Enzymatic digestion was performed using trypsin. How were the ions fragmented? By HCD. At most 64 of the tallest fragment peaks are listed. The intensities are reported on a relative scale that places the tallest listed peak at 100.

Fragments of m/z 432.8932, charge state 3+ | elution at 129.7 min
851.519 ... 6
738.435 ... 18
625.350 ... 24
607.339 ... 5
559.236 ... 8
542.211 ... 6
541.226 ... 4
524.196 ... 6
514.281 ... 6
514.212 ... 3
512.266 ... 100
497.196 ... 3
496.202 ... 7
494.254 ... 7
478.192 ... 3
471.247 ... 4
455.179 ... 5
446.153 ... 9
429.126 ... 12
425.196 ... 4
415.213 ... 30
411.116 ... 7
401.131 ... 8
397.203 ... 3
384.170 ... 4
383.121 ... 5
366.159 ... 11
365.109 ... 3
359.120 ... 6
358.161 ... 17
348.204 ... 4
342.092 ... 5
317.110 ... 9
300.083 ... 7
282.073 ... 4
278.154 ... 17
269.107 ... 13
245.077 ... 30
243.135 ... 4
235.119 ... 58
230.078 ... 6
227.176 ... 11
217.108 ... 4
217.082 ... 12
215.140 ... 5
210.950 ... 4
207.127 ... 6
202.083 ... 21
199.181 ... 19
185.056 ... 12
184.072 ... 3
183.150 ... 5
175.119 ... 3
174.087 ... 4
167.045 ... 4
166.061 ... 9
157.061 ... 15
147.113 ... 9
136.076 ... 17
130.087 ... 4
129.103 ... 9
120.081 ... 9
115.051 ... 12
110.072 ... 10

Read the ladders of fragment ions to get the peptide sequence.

In neutral form, the 3+ precursor at m/z 432.8932 has a mass of 1295.658 Da.

y-ion ladder, read starting at the C-terminus, from H2O plus a proton (19.018):
y1 147.113: +128.095 = K
y2 278.154: +131.041 = M
y3 415.213: +137.059 = H
y4 512.266: +97.053 = P
y5 625.350: +113.084 = L/I
y6 738.435: +113.085 = L/I
y7 851.519: +113.084 = L/I
End of the y ladder to MH+: 445.15 = unidentified residues

Beginning at a proton (1.007), read the b ions from the N-terminus:
b2 202.083: +201.076 = maybe N + S; order not shown
b3 317.110: +115.027 = D
b4 446.153: +129.043 = E
b5 559.236: +113.083 = L/I

These steps get as far as (201.076 Da)DELLLPHMK, leaving the gaps open. Each L may be isoleucine.

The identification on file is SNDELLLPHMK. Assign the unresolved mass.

201.076 Da is SN, whose residues add up to 201.075.
Whole peptide: calculated 1295.654 Da, measured 1295.658.

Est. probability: 0.99
Annotation:
ion	m/z
y1+	147.11
y2+	278.15
y3+	415.21
y4+	512.27
y5+	625.35
y6+	738.44
y7+	851.52
b2+	202.08
b3+	317.11
b4+	446.15
b5+	559.24
y1-H2O+	129.10
y1-NH3+	130.09
y3-H2O+	397.20
y4-H2O+	494.25
b2-H2O+	184.07
b2-NH3+	185.06
b3-NH3+	300.08
b4-NH3+	429.13
b5-H2O+	541.23
b5-NH3+	542.21
a2+	174.09
internal-LL-CO	199.18
internal-EL-CO	215.14
internal-DE-CO	217.08
internal-LL	227.18
internal-ND	230.08
internal-PH	235.12
internal-EL	243.14
internal-DE	245.08
internal-HM	269.11
internal-LPH	348.20
internal-DEL	358.16
internal-NDE	359.12
internal-PHM	366.16
internal-DELL	471.25
imm H	110.07